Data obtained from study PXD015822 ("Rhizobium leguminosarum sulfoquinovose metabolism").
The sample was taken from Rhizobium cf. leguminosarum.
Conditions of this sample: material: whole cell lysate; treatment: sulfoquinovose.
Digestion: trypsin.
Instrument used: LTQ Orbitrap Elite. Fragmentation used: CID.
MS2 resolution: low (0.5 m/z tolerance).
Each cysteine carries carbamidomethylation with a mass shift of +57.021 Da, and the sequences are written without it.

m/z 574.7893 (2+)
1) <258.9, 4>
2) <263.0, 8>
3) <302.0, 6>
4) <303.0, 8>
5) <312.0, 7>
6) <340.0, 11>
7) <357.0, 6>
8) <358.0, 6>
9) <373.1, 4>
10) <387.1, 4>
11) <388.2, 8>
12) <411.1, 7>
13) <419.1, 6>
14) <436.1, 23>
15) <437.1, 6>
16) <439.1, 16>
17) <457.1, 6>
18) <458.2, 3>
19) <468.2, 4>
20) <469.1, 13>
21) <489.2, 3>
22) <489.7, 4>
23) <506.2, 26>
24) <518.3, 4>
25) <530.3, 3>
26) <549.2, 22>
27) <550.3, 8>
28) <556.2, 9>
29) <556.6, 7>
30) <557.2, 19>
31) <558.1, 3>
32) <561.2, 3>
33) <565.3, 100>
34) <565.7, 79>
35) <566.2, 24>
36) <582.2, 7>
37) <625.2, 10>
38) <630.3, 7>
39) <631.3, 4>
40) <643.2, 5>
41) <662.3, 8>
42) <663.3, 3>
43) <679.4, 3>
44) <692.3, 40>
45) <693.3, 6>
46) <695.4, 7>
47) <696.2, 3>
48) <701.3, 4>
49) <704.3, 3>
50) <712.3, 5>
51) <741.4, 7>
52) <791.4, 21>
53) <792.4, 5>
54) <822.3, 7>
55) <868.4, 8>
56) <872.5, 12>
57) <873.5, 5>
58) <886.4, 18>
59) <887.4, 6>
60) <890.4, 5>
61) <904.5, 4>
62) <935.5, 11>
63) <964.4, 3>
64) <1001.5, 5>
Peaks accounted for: 263.0: y2 +PF, 419.1: y3 +R, 506.2: y4 +S, 692.3: y5 +W, 791.4: y6 +V, 890.4: y7 +V, 358.0: b3 +EEV, 643.2: b5 +VW, 886.4: b7 +SR, 489.2: y4-17, 872.5: y7-18, 1001.5: y8-18, 340.0: b3-18, 439.1: b4-18, 625.2: b5-18, 712.3: b6-18, 868.4: b7-18, 565.3: precursor-18(2+), 693.3: y5 13C, 792.4: y6 13C, 887.4: b7 13C
Putative peptide: EEVVWSRPF
Conf.: 0.99
Modified residues: none
Matched intensity: 46%
Measured neutral mass: 1147.564 Da
Termini: one end was not made by the enzyme
Order not shown by the fragments: P8-F9